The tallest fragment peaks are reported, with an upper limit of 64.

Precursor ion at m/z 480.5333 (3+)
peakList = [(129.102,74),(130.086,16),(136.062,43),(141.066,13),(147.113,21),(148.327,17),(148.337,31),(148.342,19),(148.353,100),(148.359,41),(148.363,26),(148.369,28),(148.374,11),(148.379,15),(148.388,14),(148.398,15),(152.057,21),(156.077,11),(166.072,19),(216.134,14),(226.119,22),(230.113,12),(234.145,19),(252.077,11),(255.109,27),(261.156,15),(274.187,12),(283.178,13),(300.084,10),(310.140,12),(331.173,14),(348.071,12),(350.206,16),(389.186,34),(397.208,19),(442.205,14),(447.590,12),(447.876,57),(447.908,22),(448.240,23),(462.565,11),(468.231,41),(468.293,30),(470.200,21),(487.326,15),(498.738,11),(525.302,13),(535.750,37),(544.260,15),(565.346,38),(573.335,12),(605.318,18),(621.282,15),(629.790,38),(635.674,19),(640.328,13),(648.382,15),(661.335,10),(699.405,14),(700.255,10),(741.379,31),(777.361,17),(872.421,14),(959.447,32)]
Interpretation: T[Phospho]GNQSMTDKYSK (prob. 99%)
Mods: phosphorylation on T1 | Molecular formula: C55H91N16O25PS | Monoisotopic mass: 1438.5800 Da | Error: -1.3 ppm | Intensity explained: 35% | Cleavages seen: 10 of 11 | Residues whose order the peaks leave open: G2-N3
Peaks accounted for: 129.102: y1-H2O, 447.876: p-H3PO4^3, 629.790: y11^2, 535.750: y9-NH3^2, 959.447: y8, 741.379: y6, 255.109: b3-H3PO4, 470.200: b5-H3PO4, 147.113: y1, 397.208: y3, 234.145: y2, 130.086: y1-NH3, 621.282: y11-NH3^2, 544.260: y9^2, 872.421: y7, 216.134: y2-H2O, 525.302: y4, 640.328: y5, 141.066: b2-H3PO4

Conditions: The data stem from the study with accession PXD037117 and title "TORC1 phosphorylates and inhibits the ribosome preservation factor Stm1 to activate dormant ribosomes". Organisms in this study: Saccharomyces cerevisiae and Homo sapiens. Tandem mass spectra were obtained on Orbitrap Fusion Lumos.